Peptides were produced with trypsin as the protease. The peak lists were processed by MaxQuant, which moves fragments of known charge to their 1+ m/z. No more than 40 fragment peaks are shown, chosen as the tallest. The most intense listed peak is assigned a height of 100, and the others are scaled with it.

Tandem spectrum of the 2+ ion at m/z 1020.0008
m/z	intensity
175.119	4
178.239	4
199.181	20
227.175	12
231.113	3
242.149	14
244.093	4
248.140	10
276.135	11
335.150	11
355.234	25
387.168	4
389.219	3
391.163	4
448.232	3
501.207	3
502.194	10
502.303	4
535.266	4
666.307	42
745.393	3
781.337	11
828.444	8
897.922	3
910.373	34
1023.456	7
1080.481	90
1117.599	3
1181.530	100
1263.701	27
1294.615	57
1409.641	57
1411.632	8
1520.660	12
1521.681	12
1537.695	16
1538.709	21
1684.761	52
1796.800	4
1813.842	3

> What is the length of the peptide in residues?
17 residues.

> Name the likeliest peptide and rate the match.
* ILQFQDLTGIEDMSIC(+57.02)R [very high, 99%]

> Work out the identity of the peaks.
175.12: y1; 199.18: a2; 227.18: b2; 242.15: LQ internal; 244.09: QD internal; 248.14: QF-CO internal; 276.14: QF internal; 335.15: y2; 355.23: b3; 389.22: LQF internal; 391.16: FQD internal; 448.23: y3; 502.30: b4; 535.27: y4; 666.31: y5; 745.39: b6; 781.34: y6; 910.37: y7; 1023.46: y8; 1080.48: y9; 1181.53: y10; 1294.62: y11; 1409.64: y12; 1520.66: y13-NH3; 1537.70: y13; 1538.71: y13 isotope; 1684.76: y14

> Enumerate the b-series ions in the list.
b2, b3, b4 and b6.

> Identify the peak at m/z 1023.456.
The signal at m/z 1023.456 corresponds to y8, namely the last 8 residues (IEDMSICR), charge 1+.

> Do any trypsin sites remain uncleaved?
No missed cleavages.